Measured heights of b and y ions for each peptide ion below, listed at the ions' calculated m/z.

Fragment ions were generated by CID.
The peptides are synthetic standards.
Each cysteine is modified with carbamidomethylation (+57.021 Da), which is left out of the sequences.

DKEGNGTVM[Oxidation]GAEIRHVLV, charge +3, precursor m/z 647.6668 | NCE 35
- 231.1703; 8 <y2>
- 234.1525; 1 <y4++>
- 244.1292; 6 <b2>
- 301.1324; 1 <b6++>
- 312.2030; 1 <y5++>
- 330.2387; 1 <y3>
- 368.7451; 2 <y6++>
- 373.1718; 8 <b3>
- 401.1905; 1 <b8++>
- 430.1932; 3 <b4>
- 433.2664; 3 <y7++>
- 467.2976; 3 <y4>
- 468.7849; 3 <y8++>
- 474.7082; 2 <b9++>
- 497.2956; 9 <y9++>
- 503.2189; 2 <b10++>
- 544.2361; 4 <b5>
- 570.8134; 59 <y10++>
- 601.2576; 3 <b6>
- 603.2588; 22 <b12++>
- 620.3475; 24 <y11++>
- 623.3987; 11 <y5>
- 670.8714; 6 <y12++>
- 699.3821; 16 <y13++>
- 702.3053; 5 <b7>
- 736.4828; 11 <y6>
- 737.8514; 10 <b14++>
- 756.4036; 8 <y14++>
- 784.9143; 48 <y15++>
- 801.3737; 8 <b8>
- 806.3808; 93 <b15++>
- 849.4356; 69 <y16++>
- 855.9150; 100 <b16++>
- 865.5254; 12 <y7>
- 912.4571; 18 <b17++>
- 913.4831; 8 <y17++>
- 936.5625; 3 <y8>
- 948.4091; 2 <b9>
- 993.5840; 12 <y9>
- 1005.4306; 1 <b10>
- 1076.4677; 2 <b11>
- 1140.6194; 3 <y10>
- 1205.5103; 2 <b12>
- 1239.6877; 1 <y11>
- 1318.5944; 1 <b13>
- 1340.7355; 1 <y12>

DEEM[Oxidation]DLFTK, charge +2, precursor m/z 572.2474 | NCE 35
- 245.0768; 40 <b2>
- 248.1605; 26 <y2>
- 312.1736; 1 <y5++>
- 374.1194; 15 <b3>
- 385.6913; 1 <y6++>
- 395.2289; 63 <y3>
- 450.2126; 32 <y7++>
- 508.3130; 16 <y4>
- 514.7339; 3 <y8++>
- 521.1548; 14 <b4>
- 623.3399; 33 <y5>
- 636.1818; 11 <b5>
- 749.2658; 28 <b6>
- 770.3753; 47 <y6>
- 896.3342; 26 <b7>
- 899.4179; 100 <y7>
- 997.3819; 18 <b8>

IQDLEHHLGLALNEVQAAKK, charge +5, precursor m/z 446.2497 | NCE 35
- 138.1075; 1 <y2++>
- 147.1128; 2 <y1>
- 182.4517; 1 <y5+++>
- 209.1446; 1 <y4++>
- 215.4745; 1 <y6+++>
- 242.1499; 3 <b2>
- 258.4887; 1 <y7+++>
- 273.1739; 4 <y5++>
- 275.2078; 2 <y2>
- 296.5030; 11 <y8+++>
- 322.7081; 25 <y6++>
- 329.5067; 2 <b8+++>
- 334.1977; 20 <y9+++>
- 346.2449; 4 <y3>
- 348.5138; 9 <b9+++>
- 357.1768; 4 <b3>
- 357.8767; 11 <y10+++>
- 368.6848; 1 <b6++>
- 386.2085; 10 <b10+++>
- 387.2294; 30 <y7++>
- 395.5714; 4 <y11+++>
- 409.8875; 34 <b11+++>
- 414.5786; 3 <y12+++>
- 417.2820; 25 <y4>
- 437.2143; 14 <b7++>
- 452.2733; 2 <y13+++>
- 470.2609; 2 <b4>
- 485.5965; 11 <b13+++>
- 493.7563; 9 <b8++>
- 500.7929; 30 <y9++>
- 522.2671; 35 <b9++>
- 528.6107; 18 <b14+++>
- 543.6459; 10 <y15+++>
- 545.3406; 28 <y5>
- 578.8091; 43 <b10++>
- 586.6601; 2 <y16+++>
- 592.8535; 7 <y11++>
- 599.3035; 1 <b5>
- 604.3197; 1 <b16+++>
- 614.3276; 100 <b11++>
- 621.3643; 5 <y12++>
- 624.3548; 1 <y17+++>
- 627.9988; 1 <b17+++>
- 644.4090; 19 <y6>
- 662.6971; 1 <y18+++>
- 670.8697; 40 <b12++>
- 677.9062; 1 <y13++>
- 694.3761; 1 <b19+++>
- 705.3833; 1 <y19+++>
- 727.8912; 29 <b13++>
- 736.3624; 1 <b6>
- 746.4357; 1 <y14++>
- 773.4516; 1 <y7>
- 792.4125; 11 <b14++>
- 814.9652; 1 <y15++>
- 841.9467; 1 <b15++>
- 873.4213; 1 <b7>
- 879.4865; 1 <y16++>
- 887.4945; 1 <y8>
- 977.0131; 1 <b18++>
- 986.5054; 1 <b8>
- 1043.5269; 1 <b9>
- 1071.6157; 1 <y10>
- 1156.6110; 1 <b10>
- 1227.6481; 1 <b11>

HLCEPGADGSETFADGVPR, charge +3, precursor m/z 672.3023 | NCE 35
- 206.0941; 1 <b3++>
- 251.1503; 1 <b2>
- 272.1479; 26 <y5++>
- 272.1717; 26 <y2>
- 307.6665; 1 <y6++>
- 319.1418; 1 <b5++>
- 371.2401; 3 <y3>
- 381.2007; 1 <y7++>
- 383.1711; 1 <b7++>
- 411.1809; 1 <b3>
- 428.2616; 6 <y4>
- 431.7245; 2 <y8++>
- 440.6845; 1 <b8++>
- 469.1953; 1 <b9++>
- 496.2458; 1 <y9++>
- 512.7113; 1 <b10++>
- 540.2235; 4 <b4>
- 543.2885; 10 <y5>
- 568.2725; 4 <y11++>
- 577.2325; 2 <b11++>
- 614.3256; 14 <y6>
- 625.7860; 1 <y12++>
- 627.7564; 10 <b12++>
- 637.2762; 2 <b5>
- 661.3046; 6 <y13++>
- 689.8153; 1 <y14++>
- 694.2977; 1 <b6>
- 701.2906; 11 <b13++>
- 736.8091; 13 <b14++>
- 761.3940; 6 <y7>
- 765.3348; 2 <b7>
- 794.3226; 7 <b15++>
- 802.8630; 1 <y16++>
- 822.8334; 10 <b16++>
- 862.4418; 5 <y8>
- 872.3676; 100 <b17++>
- 880.3618; 2 <b8>
- 920.8940; 1 <b18++>
- 937.3832; 1 <b9>
- 939.4203; 1 <y18++>
- 991.4843; 1 <y9>
- 1024.4153; 1 <b10>
- 1078.5164; 1 <y10>
- 1135.5378; 1 <y11>
- 1153.4579; 1 <b11>
- 1250.5648; 1 <y12>
- 1254.5055; 1 <b12>
- 1321.6019; 1 <y13>
- 1472.6111; 1 <b14>
- 1475.6761; 1 <y15>
- 1644.6594; 1 <b16>

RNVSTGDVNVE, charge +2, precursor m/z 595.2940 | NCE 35
- 247.1288; 4 <y2>
- 271.1513; 1 <b2>
- 361.1718; 4 <y3>
- 365.6776; 1 <b7++>
- 370.2197; 3 <b3>
- 415.2118; 2 <b8++>
- 457.2518; 3 <b4>
- 460.2402; 2 <y4>
- 472.2332; 14 <b9++>
- 521.7675; 100 <b10++>
- 558.2994; 2 <b5>
- 575.2672; 1 <y5>
- 615.3209; 1 <b6>
- 632.2886; 1 <y6>
- 730.3478; 3 <b7>
- 733.3363; 2 <y7>
- 820.3683; 2 <y8>
- 829.4163; 12 <b8>
- 919.4367; 1 <y9>
- 943.4592; 17 <b9>
- 1042.5276; 8 <b10>

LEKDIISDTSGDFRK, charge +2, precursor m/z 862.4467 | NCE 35
- 243.1339; 1 <b2>
- 303.2139; 1 <y2>
- 371.2289; 3 <b3>
- 450.2823; 59 <y3>
- 463.2223; 1 <y8++>
- 486.2558; 25 <b4>
- 506.7383; 1 <y9++>
- 508.2690; 1 <b9++>
- 563.2804; 3 <y10++>
- 565.3093; 2 <y4>
- 599.3399; 33 <b5>
- 619.8224; 2 <y11++>
- 622.3307; 7 <y5>
- 677.3359; 21 <y12++>
- 709.3628; 12 <y6>
- 711.3434; 1 <b13++>
- 712.4240; 36 <b6>
- 741.3834; 100 <y13++>
- 789.3939; 28 <b14++>
- 799.4560; 24 <b7>
- 805.9047; 6 <y14++>
- 810.4105; 83 <y7>
- 914.4829; 46 <b8>
- 925.4374; 21 <y8>
- 1012.4694; 88 <y9>
- 1015.5306; 8 <b9>
- 1102.5626; 5 <b10>
- 1125.5535; 66 <y10>
- 1159.5841; 1 <b11>
- 1238.6376; 31 <y11>
- 1274.6111; 56 <b12>
- 1353.6644; 20 <y12>
- 1421.6794; 2 <b13>
- 1481.7594; 1 <y13>
- 1577.7805; 1 <b14>

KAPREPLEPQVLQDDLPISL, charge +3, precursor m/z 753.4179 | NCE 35
- 219.1339; 2 <y2>
- 227.1503; 1 <b4++>
- 297.1921; 2 <b3>
- 332.2180; 1 <y3>
- 340.1979; 1 <b6++>
- 396.7400; 2 <b7++>
- 429.2708; 16 <y4>
- 453.2932; 1 <b4>
- 461.2613; 11 <b8++>
- 542.3548; 1 <y5>
- 573.8170; 7 <b10++>
- 582.3358; 3 <b5>
- 623.3511; 14 <b11++>
- 657.3818; 2 <y6>
- 679.3886; 12 <b6>
- 679.8932; 12 <b12++>
- 743.9225; 30 <b13++>
- 772.4087; 3 <y7>
- 792.4727; 1 <b7>
- 801.4359; 3 <b14++>
- 858.9494; 3 <b15++>
- 900.4673; 3 <y8>
- 915.4915; 100 <b16++>
- 921.5153; 3 <b8>
- 964.0178; 5 <b17++>
- 1013.5513; 7 <y9>
- 1018.5680; 3 <b9>
- 1020.5599; 79 <b18++>
- 1030.0571; 4 <y18++>
- 1064.0758; 24 <b19++>
- 1065.5757; 9 <y19++>
- 1112.6198; 1 <y10>
- 1146.6266; 1 <b10>
- 1240.6783; 1 <y11>
- 1245.6949; 1 <b11>
- 1337.7311; 3 <y12>
- 1358.7791; 1 <b12>
- 1466.7737; 1 <y13>
- 1579.8578; 1 <y14>
- 1676.9105; 1 <y15>

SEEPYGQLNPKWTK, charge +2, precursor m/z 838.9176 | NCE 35
- 248.1605; 1 <y2>
- 346.1245; 2 <b3>
- 434.2398; 11 <y3>
- 443.1772; 1 <b4>
- 536.3009; 2 <y9++>
- 562.3348; 2 <y4>
- 606.2406; 2 <b5>
- 617.8326; 3 <y10++>
- 659.3875; 34 <y5>
- 663.2620; 2 <b6>
- 666.3589; 100 <y11++>
- 715.3409; 1 <b12++>
- 730.8802; 19 <y12++>
- 765.8648; 3 <b13++>
- 773.4304; 19 <y6>
- 791.3206; 5 <b7>
- 795.4016; 1 <y13++>
- 886.5145; 17 <y7>
- 904.4047; 7 <b8>
- 1014.5731; 5 <y8>
- 1018.4476; 11 <b9>
- 1071.5946; 19 <y9>
- 1115.5004; 1 <b10>
- 1234.6578; 4 <y10>
- 1243.5953; 3 <b11>
- 1331.7107; 15 <y11>
- 1429.6747; 5 <b12>
- 1460.7533; 1 <y12>
- 1530.7223; 3 <b13>

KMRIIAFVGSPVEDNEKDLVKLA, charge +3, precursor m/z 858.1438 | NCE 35
- 260.1427; 1 <b2>
- 265.1676; 1 <b4++>
- 272.1969; 1 <y5++>
- 331.2340; 5 <y3>
- 357.2282; 1 <b6++>
- 416.2438; 1 <b3>
- 430.3024; 1 <y4>
- 458.2791; 1 <y8++>
- 480.2966; 6 <b8++>
- 508.8073; 2 <b9++>
- 515.3006; 2 <y9++>
- 529.3279; 3 <b4>
- 543.3865; 6 <y5>
- 552.3234; 5 <b10++>
- 600.8497; 3 <b11++>
- 637.3353; 2 <y11++>
- 642.4120; 4 <b5>
- 650.3839; 6 <b12++>
- 658.4134; 3 <y6>
- 713.4491; 5 <b6>
- 714.9052; 5 <b13++>
- 735.3959; 13 <y13++>
- 772.4187; 7 <b14++>
- 778.9119; 4 <y14++>
- 786.5084; 6 <y7>
- 807.4227; 4 <y15++>
- 829.4402; 41 <b15++>
- 860.5175; 2 <b7>
- 893.9614; 3 <b16++>
- 915.5510; 2 <y8>
- 930.4911; 2 <y17++>
- 958.0089; 5 <b17++>
- 959.5859; 8 <b8>
- 966.0096; 1 <y18++>
- 1015.5224; 12 <b18++>
- 1016.6074; 9 <b9>
- 1022.5517; 1 <y19++>
- 1029.5939; 3 <y9>
- 1072.0645; 10 <b19++>
- 1079.0938; 1 <y20++>
- 1103.6394; 13 <b10>
- 1121.5986; 100 <b20++>
- 1144.6208; 3 <y10>
- 1157.1443; 2 <y21++>
- 1185.6461; 19 <b21++>
- 1200.6921; 1 <b11>
- 1222.6646; 3 <y22++>
- 1242.1881; 1 <b22++>
- 1273.6635; 4 <y11>
- 1299.7606; 1 <b12>
- 1372.7318; 1 <y12>
- 1428.8032; 1 <b13>
- 1469.7845; 3 <y13>
- 1543.8301; 2 <b14>
- 1556.8167; 1 <y14>
- 1613.8381; 1 <y15>
- 1657.8730; 1 <b15>
- 1712.9065; 1 <y16>
- 1859.9750; 1 <y17>

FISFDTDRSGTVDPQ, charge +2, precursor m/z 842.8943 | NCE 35
- 244.1292; 15 <y2>
- 261.1598; 2 <b2>
- 348.1918; 2 <b3>
- 359.1561; 32 <y3>
- 430.2170; 1 <y8++>
- 458.2245; 2 <y4>
- 495.2602; 1 <b4>
- 535.2511; 1 <b9++>
- 538.2543; 1 <y10++>
- 559.2722; 2 <y5>
- 610.2871; 8 <b5>
- 614.2856; 2 <b11++>
- 616.2937; 7 <y6>
- 663.8199; 2 <b12++>
- 669.3021; 8 <y12++>
- 703.3257; 16 <y7>
- 711.3348; 7 <b6>
- 712.8181; 27 <y13++>
- 721.3333; 19 <b13++>
- 769.3601; 10 <y14++>
- 769.8597; 21 <b14++>
- 826.3618; 8 <b7>
- 859.4268; 5 <y8>
- 974.4537; 15 <y9>
- 982.4629; 17 <b8>
- 1069.4949; 9 <b9>
- 1075.5015; 21 <y10>
- 1126.5164; 5 <b10>
- 1190.5284; 14 <y11>
- 1227.5641; 10 <b11>
- 1326.6324; 79 <b12>
- 1337.5968; 7 <y12>
- 1424.6288; 22 <y13>
- 1441.6594; 100 <b13>
- 1537.7129; 2 <y14>
- 1538.7122; 3 <b14>

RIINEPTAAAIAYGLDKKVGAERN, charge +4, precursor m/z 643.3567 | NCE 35
- 245.1244; 1 <y4++>
- 249.1634; 1 <b4++>
- 258.4803; 1 <y7+++>
- 270.1924; 1 <b2>
- 289.1619; 1 <y2>
- 301.1786; 1 <y8+++>
- 313.6847; 1 <b5++>
- 323.1694; 4 <y6++>
- 339.5210; 2 <y9+++>
- 362.2110; 1 <b6++>
- 377.2156; 1 <y10+++>
- 383.2765; 6 <b3>
- 387.2169; 2 <y7++>
- 396.2228; 2 <y11+++>
- 412.7349; 6 <b7++>
- 418.2045; 3 <y3>
- 448.2534; 4 <b8++>
- 450.5772; 4 <y12+++>
- 451.2643; 40 <y8++>
- 483.7720; 24 <b9++>
- 489.2416; 2 <y4>
- 497.3195; 8 <b4>
- 508.7778; 3 <y9++>
- 511.9510; 11 <y14+++>
- 519.2905; 27 <b10++>
- 535.6300; 10 <y15+++>
- 546.2631; 19 <y5>
- 559.3090; 9 <y16+++>
- 565.3198; 5 <y10++>
- 575.8326; 17 <b11++>
- 582.9881; 8 <y17+++>
- 593.8306; 42 <y11++>
- 600.0001; 26 <b17+++>
- 611.3511; 13 <b12++>
- 616.6707; 6 <y18+++>
- 626.3621; 39 <b5>
- 645.3315; 1 <y6>
- 649.0215; 1 <y19+++>
- 675.3622; 63 <y12++>
- 675.7213; 63 <b19+++>
- 692.8828; 4 <b13++>
- 694.7284; 1 <b20+++>
- 710.8808; 88 <y13++>
- 718.4074; 1 <b21+++>
- 721.3936; 5 <b14++>
- 723.4148; 1 <b6>
- 730.0500; 1 <y21+++>
- 761.4216; 1 <b22+++>
- 767.4229; 67 <y14++>
- 767.7448; 67 <y22+++>
- 773.4265; 6 <y7>
- 777.9355; 4 <b15++>
- 802.9414; 25 <y15++>
- 805.4395; 2 <y23+++>
- 813.4553; 3 <b23+++>
- 824.4625; 7 <b7>
- 835.4490; 15 <b16++>
- 838.4600; 48 <y16++>
- 873.9785; 25 <y17++>
- 895.4996; 10 <b8>
- 899.4965; 100 <b17++>
- 901.5214; 7 <y8>
- 966.5367; 7 <b9>
- 973.0287; 7 <y19++>
- 1016.5483; 1 <y9>
- 1037.5500; 16 <y20++>
- 1037.5739; 16 <b10>
- 1094.5715; 1 <y21++>
- 1129.6324; 1 <y10>
- 1141.6288; 1 <b22++>
- 1150.6578; 2 <b11>
- 1186.6538; 1 <y11>
- 1221.6949; 2 <b12>
- 1420.7543; 1 <y13>
- 1669.8907; 1 <b16>